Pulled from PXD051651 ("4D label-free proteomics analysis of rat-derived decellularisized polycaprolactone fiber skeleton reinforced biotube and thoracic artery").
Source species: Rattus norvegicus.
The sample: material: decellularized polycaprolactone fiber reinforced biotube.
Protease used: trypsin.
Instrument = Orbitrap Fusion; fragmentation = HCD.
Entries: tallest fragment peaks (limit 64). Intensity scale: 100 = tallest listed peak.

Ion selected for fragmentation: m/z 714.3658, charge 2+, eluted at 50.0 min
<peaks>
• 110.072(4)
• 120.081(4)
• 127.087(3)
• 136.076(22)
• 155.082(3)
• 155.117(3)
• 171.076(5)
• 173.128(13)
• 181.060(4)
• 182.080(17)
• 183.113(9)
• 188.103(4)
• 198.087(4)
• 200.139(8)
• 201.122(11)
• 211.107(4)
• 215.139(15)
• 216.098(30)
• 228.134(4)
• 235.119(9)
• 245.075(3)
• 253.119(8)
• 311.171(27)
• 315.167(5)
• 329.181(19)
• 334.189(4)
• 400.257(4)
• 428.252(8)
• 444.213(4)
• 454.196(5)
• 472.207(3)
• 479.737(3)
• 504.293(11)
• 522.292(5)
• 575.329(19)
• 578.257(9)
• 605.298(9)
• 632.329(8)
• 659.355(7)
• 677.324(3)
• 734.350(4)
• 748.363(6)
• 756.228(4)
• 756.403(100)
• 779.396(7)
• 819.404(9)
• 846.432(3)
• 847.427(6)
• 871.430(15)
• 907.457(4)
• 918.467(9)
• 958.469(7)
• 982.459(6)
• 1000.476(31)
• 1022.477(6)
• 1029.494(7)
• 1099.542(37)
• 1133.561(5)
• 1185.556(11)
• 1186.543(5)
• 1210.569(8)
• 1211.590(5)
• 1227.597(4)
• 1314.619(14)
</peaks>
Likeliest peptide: ISQVEDPHVGLAY
Confidence: strong, 90%
Elemental formula: C64H98N16O21
Share of listed intensity explained: 74%
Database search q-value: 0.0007
Organism: Rattus norvegicus
Neutral mass: 1426.717 Da
Residues the ladder does not order: V9-L11
Peak assignments:
110.072 imm H
136.076 imm Y
173.128 a2
182.080 y1
183.113 b2-H2O
188.103 internal-SQ-CO
198.087 internal-SQ-H2O
200.139 internal-QV-CO
201.122 b2
216.098 internal-SQ
228.134 internal-QV
235.119 internal-PH
245.075 internal-ED
253.119 y2
311.171 b3-H2O
315.167 internal-SQV
329.181 b3
334.189 internal-PHV
400.257 a4
428.252 b4
472.207 internal-QVED
504.293 internal-PHVGL
522.292 y5
575.329 internal-PHVGLA
605.298 y11-H2O 2+
659.355 y6
756.403 y7
871.430 y8
982.459 y9-H2O
1000.476 y9
1099.542 y10
1210.569 y11-NH3
1227.597 y11
1314.619 y12